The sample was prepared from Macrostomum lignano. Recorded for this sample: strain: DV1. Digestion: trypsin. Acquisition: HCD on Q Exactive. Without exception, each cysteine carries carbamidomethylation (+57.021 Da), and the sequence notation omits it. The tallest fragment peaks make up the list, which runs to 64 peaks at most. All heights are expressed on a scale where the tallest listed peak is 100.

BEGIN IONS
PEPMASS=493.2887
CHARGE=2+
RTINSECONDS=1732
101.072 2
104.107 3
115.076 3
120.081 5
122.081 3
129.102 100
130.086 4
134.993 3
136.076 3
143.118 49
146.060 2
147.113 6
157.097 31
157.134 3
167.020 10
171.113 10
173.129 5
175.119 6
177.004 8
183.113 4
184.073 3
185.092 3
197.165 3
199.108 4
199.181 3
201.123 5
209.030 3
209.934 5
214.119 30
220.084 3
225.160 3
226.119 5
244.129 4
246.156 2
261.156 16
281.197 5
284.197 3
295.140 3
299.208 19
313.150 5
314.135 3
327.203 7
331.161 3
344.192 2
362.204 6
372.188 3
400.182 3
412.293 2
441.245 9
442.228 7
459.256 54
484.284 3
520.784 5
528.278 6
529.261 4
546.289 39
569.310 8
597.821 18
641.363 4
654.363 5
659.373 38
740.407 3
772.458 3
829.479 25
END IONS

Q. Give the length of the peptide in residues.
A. Number of residues: 10.

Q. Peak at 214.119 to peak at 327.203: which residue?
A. The gap equals 113.084 and corresponds to leucine or isoleucine (L/I), which has a residue mass of 113.084.

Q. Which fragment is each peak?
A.
147.11 y1
261.16 y2
362.20 y3
459.26 y4
546.29 y5
659.37 y6
772.46 y7
829.48 y8
157.10 b2
214.12 b3
327.20 b4
130.09 y1-NH3
244.13 y2-NH3
344.19 y3-H2O
441.25 y4-H2O
442.23 y4-NH3
528.28 y5-H2O
529.26 y5-NH3
641.36 y6-H2O
129.10 a2
299.21 a4
484.28 precursor-H2O++
143.12 int(GI-CO)
171.11 int(GI)
173.13 int(IS-CO)
183.11 int(IS-H2O)
185.09 int(SP)
199.11 int(PT)
201.12 int(IS)
284.20 int(GII)
295.14 int(PTN-H2O)
313.15 int(PTN)
400.18 int(SPTN)

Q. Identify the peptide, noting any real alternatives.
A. GVGIISPTNK, firm

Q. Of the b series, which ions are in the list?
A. b2, b3 and b4.

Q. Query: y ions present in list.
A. y1, y2, y3, y4, y5, y6, y7 and y8.

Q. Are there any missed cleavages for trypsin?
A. Zero.

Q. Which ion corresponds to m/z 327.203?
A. That's b4 at m/z 327.203, in other words the first 4 residues (GVGI), charge 1+.